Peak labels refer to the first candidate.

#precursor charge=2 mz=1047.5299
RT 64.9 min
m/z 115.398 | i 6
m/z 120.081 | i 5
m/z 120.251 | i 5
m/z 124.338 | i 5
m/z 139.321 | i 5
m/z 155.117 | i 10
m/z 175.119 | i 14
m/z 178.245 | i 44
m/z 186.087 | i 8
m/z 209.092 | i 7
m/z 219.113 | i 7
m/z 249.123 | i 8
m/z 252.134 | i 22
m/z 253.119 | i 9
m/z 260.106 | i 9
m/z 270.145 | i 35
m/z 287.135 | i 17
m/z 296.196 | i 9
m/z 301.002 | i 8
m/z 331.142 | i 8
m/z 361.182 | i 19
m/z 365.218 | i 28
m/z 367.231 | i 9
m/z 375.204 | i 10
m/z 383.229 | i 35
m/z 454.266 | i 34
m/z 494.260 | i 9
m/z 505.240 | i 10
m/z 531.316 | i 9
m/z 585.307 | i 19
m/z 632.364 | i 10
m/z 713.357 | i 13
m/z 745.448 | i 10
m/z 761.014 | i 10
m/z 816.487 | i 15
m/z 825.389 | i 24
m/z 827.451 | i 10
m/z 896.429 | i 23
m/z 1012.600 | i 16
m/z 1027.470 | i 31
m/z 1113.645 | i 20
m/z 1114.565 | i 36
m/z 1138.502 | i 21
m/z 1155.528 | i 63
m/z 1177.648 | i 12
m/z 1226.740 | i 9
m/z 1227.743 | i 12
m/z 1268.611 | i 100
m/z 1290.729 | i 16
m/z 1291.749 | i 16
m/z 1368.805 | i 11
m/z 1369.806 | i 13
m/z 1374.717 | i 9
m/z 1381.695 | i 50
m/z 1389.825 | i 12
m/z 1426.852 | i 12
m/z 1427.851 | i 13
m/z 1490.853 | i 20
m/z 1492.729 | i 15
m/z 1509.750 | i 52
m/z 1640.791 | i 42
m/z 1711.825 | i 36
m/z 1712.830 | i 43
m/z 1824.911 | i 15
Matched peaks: y11 (1268.611), y10 (1155.528), y13 (1509.750), y12 (1381.695), y15 M+1 (1712.830), y14 (1640.791), y15 (1711.825), b3 (383.229), b2 (270.145), b4 (454.266), y9 (1027.470), b3-H2O (365.218), y7 (825.389), y8 (896.429), b2-H2O (252.134), y10-NH3 (1138.502), y3 (361.182), b5 (585.307), y2-NH3 (287.135), y13-NH3 (1492.729), y16 (1824.911), y1 (175.119), b6 (713.357), b2-NH3 (253.119), internal MQ (260.106), internal AMQ (331.142)
Likeliest peptide: [Delta:H(2)C(2)]-DKLAMQIIQMAGMYLGER
Chance of being right: 0.90
Calculated mass: 2093.0472 Da | Precursor mass error: -0.9 ppm | Matched intensity: 63% | Backbone bonds with an ion: 12 of 17 | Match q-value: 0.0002 | Precursor neutral mass: 2093.045 Da | Residues whose order the peaks leave open: D1-K2, G12-L15, G16-E17

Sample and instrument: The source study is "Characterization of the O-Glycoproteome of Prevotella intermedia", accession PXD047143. Taxon: Prevotella intermedia ATCC 25611 = DSM 20706. Sample conditions: strain: ATCC 25611. The digestion used trypsin. Instrument for these spectra: Orbitrap Fusion Lumos.